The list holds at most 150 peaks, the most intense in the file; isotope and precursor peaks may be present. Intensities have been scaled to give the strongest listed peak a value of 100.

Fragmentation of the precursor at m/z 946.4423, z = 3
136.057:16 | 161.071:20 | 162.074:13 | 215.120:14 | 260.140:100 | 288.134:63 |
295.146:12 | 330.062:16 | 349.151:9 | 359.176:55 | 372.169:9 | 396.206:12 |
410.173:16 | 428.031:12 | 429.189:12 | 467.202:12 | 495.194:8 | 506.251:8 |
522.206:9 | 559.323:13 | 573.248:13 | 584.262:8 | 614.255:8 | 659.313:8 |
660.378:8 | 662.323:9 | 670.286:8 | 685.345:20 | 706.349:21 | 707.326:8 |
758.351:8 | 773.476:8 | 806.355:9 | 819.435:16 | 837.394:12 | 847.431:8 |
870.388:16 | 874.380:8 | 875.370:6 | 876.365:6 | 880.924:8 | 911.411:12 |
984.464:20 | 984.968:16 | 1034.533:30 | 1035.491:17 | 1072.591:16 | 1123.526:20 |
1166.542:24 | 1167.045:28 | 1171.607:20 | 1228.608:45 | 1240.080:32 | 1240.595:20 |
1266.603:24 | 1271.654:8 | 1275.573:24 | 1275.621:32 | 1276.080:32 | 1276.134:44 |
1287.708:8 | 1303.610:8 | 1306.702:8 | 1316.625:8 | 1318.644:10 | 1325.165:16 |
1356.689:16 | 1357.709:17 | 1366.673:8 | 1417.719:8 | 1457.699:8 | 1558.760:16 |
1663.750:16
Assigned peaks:
y6+	706.35
y7+ +I	819.44
y9+ +SQ	1034.53
y11+ +GH	1228.61
y13+ +TQ	1457.70
y14+ +T	1558.76
y15++ +D	837.39
y17++ +FF	984.46
y20++ +SNY	1166.54
y21++ +F	1240.08
y22++ +A	1275.57
b2+ +(cam)-MV	288.13
b3+ +A	359.18
b4+ +F	506.25
b6+ +SN	707.33
b7+ +Y	870.39
b19++	1123.53
y22-H2O++	1266.60
y23-NH3++	1316.63
a2+	260.14
FSN internal	349.15
FFD internal	410.17
y17++ 13C	984.97
y20++ 13C	1167.05
y22++ 13C	1276.08
Possible sequences:
1. (cam)-MVAFSNYFFDTTQGHSQINGC(cam)TVR | tentative, 40%

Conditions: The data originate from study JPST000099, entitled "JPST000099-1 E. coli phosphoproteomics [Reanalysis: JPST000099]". Organism of origin: Escherichia coli. The sample: extract: phosphopeptide enrichment. Digested with trypsin. Spectrometer: TripleTOF 5600.